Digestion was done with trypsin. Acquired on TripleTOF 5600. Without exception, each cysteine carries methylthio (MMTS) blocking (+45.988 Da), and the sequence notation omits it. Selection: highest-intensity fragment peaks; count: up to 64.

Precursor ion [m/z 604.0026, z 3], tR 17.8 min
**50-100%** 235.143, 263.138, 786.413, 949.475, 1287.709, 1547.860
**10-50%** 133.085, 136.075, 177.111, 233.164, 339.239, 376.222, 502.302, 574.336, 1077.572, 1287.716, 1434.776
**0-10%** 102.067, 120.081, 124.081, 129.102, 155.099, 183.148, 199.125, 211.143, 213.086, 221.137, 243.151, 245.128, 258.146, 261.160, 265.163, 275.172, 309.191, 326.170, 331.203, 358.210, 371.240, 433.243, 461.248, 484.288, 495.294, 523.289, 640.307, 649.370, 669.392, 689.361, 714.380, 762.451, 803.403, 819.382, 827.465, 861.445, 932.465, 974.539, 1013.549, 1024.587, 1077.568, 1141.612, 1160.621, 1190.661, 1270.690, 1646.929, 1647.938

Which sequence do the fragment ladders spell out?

Precursor (3+) at m/z 604.0026: neutral mass 1808.986 Da.

y series, C-terminal end first, starting from the mass of water plus a proton (19.018):
y2 275.172: +256.154 = perhaps K + Q (order unknown)
y3 461.248: +186.076 = W
y4 574.336: +113.088 = L/I
y5 689.361: +115.025 = D
y6 786.413: +97.052 = P
y7 949.475: +163.062 = Y
y8 1077.572: +128.097 = K
y9 1190.661: +113.089 = L/I
y10 1287.709: +97.048 = P
y11 1434.776: +147.067 = F
y12 1547.860: +113.084 = L/I
y13 1646.929: +99.069 = V
From the last y ion to the whole peptide (MH+): 163.06 = Y

b ladder (N-terminus first), start = proton (1.007):
b2 263.138: +262.131 = perhaps V + Y (order unknown)
b3 376.222: +113.084 = L/I
b4 523.289: +147.067 = F
b(n) 1024.587: +501.298 = a gap, left open

Reading, N- to C-terminus: YVLFPLKYPDLW(256.154 Da) (unresolved stretches are given as masses). Leu and Ile weigh the same, so both are written L.

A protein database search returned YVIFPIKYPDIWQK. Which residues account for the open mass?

- QK: calculated 256.154, observed 256.154
Whole peptide: calculated 1808.987 Da, measured 1808.986.

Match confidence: 0.99
Fragment matches: {"imm F": 120.081, "y1-H2O": 129.102, "imm Y": 136.075, "int. PI-CO": 183.148, "int. PI": 211.143, "int. PD": 213.086, "int. IF-CO": 233.164, "a2": 235.143, "b2-H2O": 245.128, "y2-NH3": 258.146, "int. IF": 261.160, "b2": 263.138, "y2": 275.172, "int. PDI": 326.170, "int. PIK": 339.239, "b3-H2O": 358.210, "b3": 376.222, "y3": 461.248, "a4": 495.294, "int. PIKY": 502.302, "b4": 523.289, "y4": 574.336, "int. PDIWQ": 640.307, "y5": 689.361, "int. PIKYPD": 714.380, "y6": 786.413, "y7": 949.475, "b8": 1024.587, "y8": 1077.572, "y9": 1190.661, "y10-NH3": 1270.690, "y10": 1287.709, "y11": 1434.776, "y12": 1547.860, "y13": 1646.929, "y13 iso1": 1647.938}